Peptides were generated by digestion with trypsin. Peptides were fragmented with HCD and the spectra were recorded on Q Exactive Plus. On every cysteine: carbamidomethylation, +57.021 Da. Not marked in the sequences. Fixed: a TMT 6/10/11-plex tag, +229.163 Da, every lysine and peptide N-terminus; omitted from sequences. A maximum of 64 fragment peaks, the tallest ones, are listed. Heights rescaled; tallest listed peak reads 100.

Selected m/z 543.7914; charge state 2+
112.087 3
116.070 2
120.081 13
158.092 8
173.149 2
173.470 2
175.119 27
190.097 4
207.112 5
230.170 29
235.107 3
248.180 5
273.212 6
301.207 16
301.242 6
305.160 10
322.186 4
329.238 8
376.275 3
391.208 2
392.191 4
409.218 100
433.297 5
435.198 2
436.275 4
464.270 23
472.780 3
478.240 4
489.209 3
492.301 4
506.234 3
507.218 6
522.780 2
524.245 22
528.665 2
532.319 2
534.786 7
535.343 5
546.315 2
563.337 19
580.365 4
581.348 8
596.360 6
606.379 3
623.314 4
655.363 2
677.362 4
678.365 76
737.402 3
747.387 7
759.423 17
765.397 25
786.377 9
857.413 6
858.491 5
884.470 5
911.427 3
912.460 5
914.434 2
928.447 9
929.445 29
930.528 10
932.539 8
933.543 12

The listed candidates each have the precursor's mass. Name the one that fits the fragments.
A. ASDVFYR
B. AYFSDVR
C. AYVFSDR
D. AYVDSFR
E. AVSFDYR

D, AYVDSFR.

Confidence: high, 99%
Peaks accounted for: 112.087 [immonium R-NH3] | 120.081 [immonium F] | 158.092 [y1-NH3] | 175.119 [y1] | 207.112 [internal-SF-CO] | 230.170 [whole tag] | 235.107 [internal-SF] | 273.212 [a1] | 301.207 [b1] | 305.160 [y2-NH3] | 322.186 [y2] | 391.208 [y3-H2O] | 392.191 [y3-NH3] | 409.218 [y3] | 436.275 [a2] | 464.270 [b2] | 506.234 [y4-H2O] | 507.218 [y4-NH3] | 524.245 [y4] | 534.786 [prec-H2O²⁺] | 535.343 [a3] | 563.337 [b3] | 623.314 [y5] | 678.365 [b4] | 737.402 [a5] | 747.387 [b5-H2O] | 765.397 [b5] | 786.377 [y6] | 884.470 [a6] | 912.460 [b6]